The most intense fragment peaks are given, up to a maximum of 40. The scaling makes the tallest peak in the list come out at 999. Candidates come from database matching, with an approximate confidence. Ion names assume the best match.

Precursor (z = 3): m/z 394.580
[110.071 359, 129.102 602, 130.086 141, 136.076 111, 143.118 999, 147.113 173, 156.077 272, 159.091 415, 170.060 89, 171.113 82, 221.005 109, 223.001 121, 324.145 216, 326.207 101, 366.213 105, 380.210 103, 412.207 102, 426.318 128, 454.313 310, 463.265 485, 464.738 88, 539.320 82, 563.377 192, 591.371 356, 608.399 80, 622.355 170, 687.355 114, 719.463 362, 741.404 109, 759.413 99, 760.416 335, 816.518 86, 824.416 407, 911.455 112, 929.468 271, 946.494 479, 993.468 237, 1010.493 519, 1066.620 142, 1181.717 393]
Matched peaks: [(156.077, "y1 +H"), (366.213, "y3 +PL"), (463.265, "y4 +P"), (454.313, "b4"), (591.371, "b5 +H"), (719.463, "b6 +K"), (816.518, "b7 +P"), (426.318, "a4"), (563.377, "a5"), (1181.717, "precursor"), (110.071, "H immonium")]
First choice: RLALHKPPLH - very strong
Calculated monoisotopic mass: 1180.7193 Da
Intensity explained: 32%
Backbone bonds with an ion: 5 of 9
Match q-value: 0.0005
From protein: Cleavage and polyadenylation specificity factor subunit 1 (CPSF1, Q10570)
Species: Homo sapiens
Neutral mass: 1180.718 Da
Residues the ladder does not order: R1-L4, P8-L9

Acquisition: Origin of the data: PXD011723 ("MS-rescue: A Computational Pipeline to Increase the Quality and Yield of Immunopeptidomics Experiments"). The sample analysed here came from Homo sapiens. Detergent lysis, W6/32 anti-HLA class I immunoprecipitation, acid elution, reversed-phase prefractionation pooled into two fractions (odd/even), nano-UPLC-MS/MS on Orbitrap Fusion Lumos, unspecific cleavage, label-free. Conditions of this sample: strain: Jurkat; material: cells; health: T-cell acute lymphoblastic leukemia; treatment: lysis with Triton X-100; dose: 0.113% (w/v); detergent concentration: high relative to critical micelle concentration; extract: HLA class I immunoprecipitation (W6/32); fraction: pooled odd fractions. A protease was not used on the sample before the peptides were measured. Acquisition was done on Orbitrap Fusion Lumos.